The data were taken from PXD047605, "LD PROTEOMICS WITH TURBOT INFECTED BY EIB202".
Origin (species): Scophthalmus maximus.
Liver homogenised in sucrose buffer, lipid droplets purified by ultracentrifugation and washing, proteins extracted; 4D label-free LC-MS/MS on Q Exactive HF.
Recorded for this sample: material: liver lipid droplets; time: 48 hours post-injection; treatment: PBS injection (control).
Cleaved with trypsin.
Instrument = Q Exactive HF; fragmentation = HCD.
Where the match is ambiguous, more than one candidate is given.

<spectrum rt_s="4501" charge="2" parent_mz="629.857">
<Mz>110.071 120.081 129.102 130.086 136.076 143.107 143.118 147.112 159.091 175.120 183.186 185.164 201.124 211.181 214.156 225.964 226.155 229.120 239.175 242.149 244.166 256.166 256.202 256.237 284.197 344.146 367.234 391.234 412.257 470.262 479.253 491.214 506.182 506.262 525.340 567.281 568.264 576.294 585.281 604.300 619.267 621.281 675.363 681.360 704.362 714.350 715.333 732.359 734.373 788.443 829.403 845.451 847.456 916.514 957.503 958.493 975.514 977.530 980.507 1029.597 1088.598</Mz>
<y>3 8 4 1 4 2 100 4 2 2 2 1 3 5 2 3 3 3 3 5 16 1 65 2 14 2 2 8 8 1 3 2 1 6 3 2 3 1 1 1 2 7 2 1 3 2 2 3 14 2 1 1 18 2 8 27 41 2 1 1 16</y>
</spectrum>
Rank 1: [+57.0215]-IIQLLDDFPK
Confidence: moderate
Fragment annotation:
| m/z | ion |
|---|---|
| 147.112 | y1+ |
| 244.166 | y2+ |
| 391.234 | y3+ |
| 506.262 | y4+ |
| 734.373 | y6+ |
| 847.456 | y7+ |
| 975.514 | y8+ |
| 1088.598 | y9+ |
| 284.197 | b2+ |
| 412.257 | b3+ |
| 525.340 | b4+ |
| 129.102 | y1-H2O+ |
| 130.086 | y1-NH3+ |
| 226.155 | y2-H2O+ |
| 957.503 | y8-H2O+ |
| 958.493 | y8-NH3+ |
| 479.253 | y8-H2O++ |
| 143.118 | a1+ |
| 256.202 | a2+ |
| 201.124 | internal LD-CO |
| 214.156 | internal IQ-CO |
| 229.120 | internal LD |
| 242.149 | internal IQ |
| 344.146 | internal LDD |
| 470.262 | internal QLLD |
| 491.214 | internal LDDF |
| 120.081 | immonium F |